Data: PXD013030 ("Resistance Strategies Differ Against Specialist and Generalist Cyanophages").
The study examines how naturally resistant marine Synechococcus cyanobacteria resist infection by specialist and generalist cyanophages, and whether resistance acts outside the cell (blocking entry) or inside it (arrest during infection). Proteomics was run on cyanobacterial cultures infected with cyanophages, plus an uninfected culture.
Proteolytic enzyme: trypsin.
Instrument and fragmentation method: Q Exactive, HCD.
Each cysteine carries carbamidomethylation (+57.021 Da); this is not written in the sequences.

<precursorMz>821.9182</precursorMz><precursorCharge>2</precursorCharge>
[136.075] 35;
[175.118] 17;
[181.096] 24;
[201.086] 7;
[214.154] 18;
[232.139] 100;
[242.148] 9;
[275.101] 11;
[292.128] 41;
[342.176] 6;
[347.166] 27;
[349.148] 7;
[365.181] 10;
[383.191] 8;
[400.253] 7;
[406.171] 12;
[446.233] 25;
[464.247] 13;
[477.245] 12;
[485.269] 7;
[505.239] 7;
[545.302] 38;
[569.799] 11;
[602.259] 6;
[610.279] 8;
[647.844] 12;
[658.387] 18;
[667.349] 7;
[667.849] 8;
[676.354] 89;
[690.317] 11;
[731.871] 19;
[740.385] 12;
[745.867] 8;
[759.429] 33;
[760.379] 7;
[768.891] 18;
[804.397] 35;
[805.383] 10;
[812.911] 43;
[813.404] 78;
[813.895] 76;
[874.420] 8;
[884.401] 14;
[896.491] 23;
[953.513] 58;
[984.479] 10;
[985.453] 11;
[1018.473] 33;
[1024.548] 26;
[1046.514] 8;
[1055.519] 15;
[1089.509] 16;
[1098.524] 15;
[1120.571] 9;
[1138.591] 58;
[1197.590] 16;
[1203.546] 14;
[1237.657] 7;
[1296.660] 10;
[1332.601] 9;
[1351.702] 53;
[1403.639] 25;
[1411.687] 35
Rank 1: YQGGVNAGHTIVVDGR
Confidence in the match: 99%
Could also be: n/a
Elemental formula: C70H111N23O23
Theoretical neutral mass: 1641.8223 Da
Precursor error: -0.3 ppm
Bonds covered: 15 of 15
Precursor neutral mass: 1641.822 Da
Residues the ladder does not order: none
Peak assignments:
y1: 175.12
y2: 232.14
y3: 347.17
y4: 446.23
y5: 545.30
y6: 658.39
y7: 759.43
y8: 896.49
y9: 953.51
y10: 1024.55
y11: 1138.59
y11(2+): 569.80
y12: 1237.66
y13(2+): 647.84
y14: 1351.70
y14(2+): 676.35
y15(2+): 740.39
b2: 292.13
b3: 349.15
b4: 406.17
b5: 505.24
b7: 690.32
b9: 884.40
b10: 985.45
b11: 1098.52
b12: 1197.59
b13: 1296.66
b14: 1411.69
y11-18: 1120.57
y14-18(2+): 667.35
y15-17(2+): 731.87
b2-17: 275.10
b6-17: 602.26
a5: 477.25
precursor-18(2+): 812.91
precursor-17(2+): 813.40
internal QGGV: 342.18
imm(Y): 136.08
y14-18(2+) 13C: 667.85